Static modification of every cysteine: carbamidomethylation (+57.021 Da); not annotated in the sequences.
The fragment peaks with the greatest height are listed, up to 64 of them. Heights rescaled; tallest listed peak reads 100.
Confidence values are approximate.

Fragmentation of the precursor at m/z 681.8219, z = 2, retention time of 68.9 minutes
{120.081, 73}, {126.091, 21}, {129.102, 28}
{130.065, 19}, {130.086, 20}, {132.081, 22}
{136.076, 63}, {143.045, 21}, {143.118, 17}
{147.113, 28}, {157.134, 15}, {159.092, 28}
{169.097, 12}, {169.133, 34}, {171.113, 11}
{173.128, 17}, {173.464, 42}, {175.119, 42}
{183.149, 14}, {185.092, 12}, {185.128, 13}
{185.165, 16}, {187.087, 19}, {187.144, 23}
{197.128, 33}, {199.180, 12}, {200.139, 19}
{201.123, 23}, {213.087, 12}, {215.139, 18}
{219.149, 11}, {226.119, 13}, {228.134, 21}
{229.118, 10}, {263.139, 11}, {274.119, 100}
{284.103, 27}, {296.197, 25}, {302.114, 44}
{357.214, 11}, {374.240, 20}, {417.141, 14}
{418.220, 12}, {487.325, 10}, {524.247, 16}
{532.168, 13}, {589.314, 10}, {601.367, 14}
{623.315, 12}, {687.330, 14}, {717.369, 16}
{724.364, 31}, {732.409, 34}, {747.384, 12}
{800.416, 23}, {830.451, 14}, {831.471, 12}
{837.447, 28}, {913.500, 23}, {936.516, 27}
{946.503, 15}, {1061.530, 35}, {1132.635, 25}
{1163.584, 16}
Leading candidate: DWDDVMNLNIK - almost certain, 98%
Modified residues: none
Molecular formula: C59H91N15O20S
Error: +0.5 ppm
Share of listed intensity explained: 31%
Cleavages seen: 8 of 10
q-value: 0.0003
Observed mass: 1361.629 Da
Residues whose order the peaks leave open: D1-W2, N9-I10
What each peak is: 274.119 -> a2; 302.114 -> b2; 1061.530 -> y9; 732.409 -> y6; 159.092 -> immonium W; 147.113 -> y1; 129.102 -> y1-H2O; 284.103 -> b2-H2O; 374.240 -> y3; 130.086 -> y1-NH3; 946.503 -> y8; 601.367 -> y5; 417.141 -> b3; 532.168 -> b4; 831.471 -> y7; 357.214 -> y3-NH3; 487.325 -> y4

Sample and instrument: Conditions of this sample: organism: mouse gut microbiome with Escherichia coli spike-in; material: feces peptides spiked with E. coli peptides; treatment: 13C-labeled E. coli peptide spike-in; dose: 2 atom% 13C. The proteins were cleaved with trypsin. How were the spectra acquired? On Orbitrap Fusion, using HCD.